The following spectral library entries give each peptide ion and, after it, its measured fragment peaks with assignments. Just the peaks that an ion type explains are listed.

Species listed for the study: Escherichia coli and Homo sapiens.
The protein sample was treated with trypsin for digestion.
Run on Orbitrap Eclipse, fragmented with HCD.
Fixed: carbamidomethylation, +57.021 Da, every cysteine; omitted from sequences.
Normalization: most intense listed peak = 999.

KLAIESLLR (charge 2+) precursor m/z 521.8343
84.0443 <89> "immonium E-H2O"
84.0807 <999> "immonium K-NH3"
86.0963 <500> "immonium L/I"
101.1072 <96> "a1"
102.0549 <70> "immonium E"
175.1190 <294> "y1"
296.1973 <58> "b3-NH3"
313.2239 <179> "b3"
401.2878 <103> "y3"
513.3229 <312> "prec-NH3++"
617.3632 <346> "y5"
730.4471 <900> "y6"
914.5683 <684> "y8"
Conf.: 98%